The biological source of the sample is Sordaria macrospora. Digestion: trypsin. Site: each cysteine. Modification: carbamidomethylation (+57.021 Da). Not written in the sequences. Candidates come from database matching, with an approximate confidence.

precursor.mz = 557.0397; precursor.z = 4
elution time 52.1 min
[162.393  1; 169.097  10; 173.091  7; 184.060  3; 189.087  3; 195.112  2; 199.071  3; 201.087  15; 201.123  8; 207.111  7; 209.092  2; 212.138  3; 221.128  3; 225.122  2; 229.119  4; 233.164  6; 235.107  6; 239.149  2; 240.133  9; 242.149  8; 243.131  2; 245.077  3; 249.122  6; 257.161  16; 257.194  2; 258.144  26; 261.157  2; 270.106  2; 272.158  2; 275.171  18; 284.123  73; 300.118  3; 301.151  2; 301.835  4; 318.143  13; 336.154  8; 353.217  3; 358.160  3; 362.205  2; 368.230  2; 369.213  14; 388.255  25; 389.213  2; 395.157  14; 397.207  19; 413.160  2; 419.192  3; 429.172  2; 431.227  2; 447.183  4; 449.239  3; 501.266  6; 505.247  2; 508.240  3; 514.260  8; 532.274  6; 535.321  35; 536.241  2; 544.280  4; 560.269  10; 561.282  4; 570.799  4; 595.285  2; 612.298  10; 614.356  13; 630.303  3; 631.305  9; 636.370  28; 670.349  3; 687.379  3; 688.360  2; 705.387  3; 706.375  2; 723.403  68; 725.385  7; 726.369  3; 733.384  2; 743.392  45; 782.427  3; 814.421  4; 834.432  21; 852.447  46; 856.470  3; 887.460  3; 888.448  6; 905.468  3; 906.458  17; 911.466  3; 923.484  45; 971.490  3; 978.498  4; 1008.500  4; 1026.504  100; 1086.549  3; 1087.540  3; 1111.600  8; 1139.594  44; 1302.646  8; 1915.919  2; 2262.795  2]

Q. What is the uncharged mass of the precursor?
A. (m/z − 1.00728) × 4 = 2224.130 Da.

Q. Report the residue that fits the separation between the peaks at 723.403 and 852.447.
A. Observed difference: 129.044. Matching residue: glutamate (E). Residue mass: 129.043.

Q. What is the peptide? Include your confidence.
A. {"KKEDIEPADIYAESTFLQK": 0.99}

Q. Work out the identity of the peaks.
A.
mz,ion
1026.504,b9
284.123,int. PAD
723.403,y6
852.447,y7
923.484,y8
743.392,b6
1139.594,b10
535.321,y4
636.370,y5
258.144,y2-17
388.255,y3
834.432,y7-18
397.207,int. PADI
275.171,y2
906.458,y8-17
257.161,y2-18
201.087,int. AE
369.213,b3-17
318.143,int. STF-18
614.356,b5
560.269,int. PADIY
169.097,int. PA
631.305,int. PADIYA
242.149,int. LQ
201.123,int. DI-28
336.154,int. STF
1111.600,a10
1302.646,b11
207.111,int. YA-28
173.091,int. AE-28
725.385,b6-18
501.266,b4
235.107,int. YA
233.164,int. FL-28
249.122,int. TF
1008.500,b9-18
229.119,int. DI
905.468,y8-18
449.239,int. STFL
726.369,b6-17
705.387,y6-18
1086.549,y9
221.128,int. TF-28
189.087,int. ST
245.077,int. ED
358.160,int. EDI
257.194,b2
368.230,b3-18
706.375,y6-17
225.122,int. IE-18
362.205,y6^2+
261.157,int. FL
505.247,b9-17^2+
243.131,int. IE

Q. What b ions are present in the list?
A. b2, b4, b5, b6, b9, b10 and b11.

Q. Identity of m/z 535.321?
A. Ion: y4. m/z: 535.321. Corresponds to the last 4 residues (FLQK), charge 1+.